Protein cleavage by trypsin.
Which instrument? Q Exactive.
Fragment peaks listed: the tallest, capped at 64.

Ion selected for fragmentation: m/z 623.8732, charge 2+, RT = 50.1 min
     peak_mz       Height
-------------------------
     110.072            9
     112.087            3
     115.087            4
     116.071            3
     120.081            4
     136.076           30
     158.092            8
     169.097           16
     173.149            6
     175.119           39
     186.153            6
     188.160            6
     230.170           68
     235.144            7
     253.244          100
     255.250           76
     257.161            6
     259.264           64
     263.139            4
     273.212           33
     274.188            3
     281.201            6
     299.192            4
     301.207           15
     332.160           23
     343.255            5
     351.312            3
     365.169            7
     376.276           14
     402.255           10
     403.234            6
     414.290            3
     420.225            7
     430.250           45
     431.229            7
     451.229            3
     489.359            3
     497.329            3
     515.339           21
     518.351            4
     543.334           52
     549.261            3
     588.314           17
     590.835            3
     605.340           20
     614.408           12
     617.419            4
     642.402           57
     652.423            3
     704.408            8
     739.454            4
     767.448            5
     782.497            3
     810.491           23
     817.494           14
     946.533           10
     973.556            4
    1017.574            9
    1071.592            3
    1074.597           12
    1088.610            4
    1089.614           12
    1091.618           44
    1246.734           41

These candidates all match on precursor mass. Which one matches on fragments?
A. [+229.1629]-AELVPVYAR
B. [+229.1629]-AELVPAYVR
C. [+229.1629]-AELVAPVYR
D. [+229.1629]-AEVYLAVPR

[+229.1629]-AELVPAYVR, labeled B.

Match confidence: 99%
Peaks accounted for: y1 175.119; y2 274.188; y5 605.340; y6 704.408; y7 817.494; y8 946.533; b1 301.207; b2 430.250; b3 543.334; b4 642.402; b5 739.454; b6 810.491; b7 973.556; y1-NH3 158.092; y2-NH3 257.161; y3-NH3 420.225; y5-NH3 588.314; a1 273.212; a2 402.255; a3 515.339; a4 614.408; a6 782.497; p 1246.734; int(PA) 169.097; int(YV-CO) 235.144; int(YV) 263.139; int(PAY) 332.160; int(VPAY) 431.229; imm(R-NH3) 112.087; imm(Y) 136.076; cleaved tag 230.170